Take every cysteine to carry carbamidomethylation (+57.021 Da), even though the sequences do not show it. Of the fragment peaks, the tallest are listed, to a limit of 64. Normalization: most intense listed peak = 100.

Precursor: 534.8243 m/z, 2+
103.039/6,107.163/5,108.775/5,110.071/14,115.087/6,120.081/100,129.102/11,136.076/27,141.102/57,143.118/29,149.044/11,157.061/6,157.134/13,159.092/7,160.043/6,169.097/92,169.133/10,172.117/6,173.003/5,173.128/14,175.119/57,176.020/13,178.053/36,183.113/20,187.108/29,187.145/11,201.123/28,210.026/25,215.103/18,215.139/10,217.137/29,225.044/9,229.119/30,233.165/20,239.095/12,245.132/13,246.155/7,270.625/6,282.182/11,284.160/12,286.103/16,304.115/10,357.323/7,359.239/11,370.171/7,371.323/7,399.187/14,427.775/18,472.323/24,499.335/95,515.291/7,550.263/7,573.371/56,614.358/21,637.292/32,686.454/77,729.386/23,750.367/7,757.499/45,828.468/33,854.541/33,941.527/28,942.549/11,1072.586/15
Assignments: 175.119 = y1; 246.155 = y2; 359.239 = y3; 472.323 = y4; 573.371 = y5; 686.454 = y6; 757.499 = y7; 854.541 = y8; 427.775 = y8^2; 215.103 = b2; 187.108 = a2; 284.160 = a3; 282.182 = int(PAL)
ID: VDPALTIIAR
Confidence in the match: high, 99%
Calculated monoisotopic mass: 1067.6339 Da; Precursor mass error: +0.1 ppm; Intensity explained: 28%; Backbone bonds with an ion: 8 of 9; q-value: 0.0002; Measured neutral mass: 1067.634 Da; Stretches of unproven order: V1-D2

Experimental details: enzyme=trypsin. Measured on Orbitrap Fusion. Multiply charged fragments may be listed at their singly charged m/z, since the data were charge-deconvoluted.